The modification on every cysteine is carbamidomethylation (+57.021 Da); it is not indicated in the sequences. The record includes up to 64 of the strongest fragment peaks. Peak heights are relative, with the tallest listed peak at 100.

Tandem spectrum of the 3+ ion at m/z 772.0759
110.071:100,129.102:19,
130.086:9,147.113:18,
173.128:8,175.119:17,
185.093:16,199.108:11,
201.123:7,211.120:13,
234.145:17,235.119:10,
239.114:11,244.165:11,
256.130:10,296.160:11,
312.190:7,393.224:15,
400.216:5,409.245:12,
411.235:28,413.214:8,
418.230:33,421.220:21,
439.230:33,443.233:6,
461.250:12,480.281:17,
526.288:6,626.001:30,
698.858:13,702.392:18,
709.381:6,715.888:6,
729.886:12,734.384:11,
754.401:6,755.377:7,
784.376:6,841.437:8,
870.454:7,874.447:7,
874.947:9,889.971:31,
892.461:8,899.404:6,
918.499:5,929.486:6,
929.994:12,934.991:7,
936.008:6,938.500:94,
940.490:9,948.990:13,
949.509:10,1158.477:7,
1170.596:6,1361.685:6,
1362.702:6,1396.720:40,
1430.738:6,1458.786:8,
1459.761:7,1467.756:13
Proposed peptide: SLTHPPTIAPEGSRPQGGLPSSK
Conf.: 0.99
Molecular formula: C100H164N30O33 | Intensity explained: 71% | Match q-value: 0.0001 | Taxon: Homo sapiens
Marked peaks: 147.11 [y1], 234.15 [y2], 418.23 [y4], 1396.72 [y14], 698.86 [y14++], 1467.76 [y15], 841.44 [y17++], 889.97 [y18++], 938.50 [y19++], 201.12 [b2], 439.23 [b4], 734.38 [b7], 918.50 [b9], 892.46 [b18++], 948.99 [b19++], 129.10 [y1-H2O], 130.09 [y1-NH3], 400.22 [y4-H2O], 929.49 [y19-H2O++], 929.99 [y19-NH3++], 421.22 [b4-H2O], 940.49 [b19-NH3++], 173.13 [a2], 411.24 [a4], 185.09 [PS internal], 199.11 [PT internal], 211.12 [TH-CO internal], 235.12 [HP internal], 239.11 [TH internal], 296.16 [PPT internal], 312.19 [PTI internal], 409.25 [PPTI internal], 480.28 [PPTIA internal], 110.07 [imm H]

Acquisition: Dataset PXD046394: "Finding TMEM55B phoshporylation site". Species of origin: Homo sapiens. The sample: strain: U2OS; material: cells; genotype: TMEM55B wild type-GFP expression (adenovirus); extract: GFP pull-down, gel band, chymotrypsin digest. Spectra were acquired by HCD fragmentation; the instrument was Orbitrap Fusion Lumos.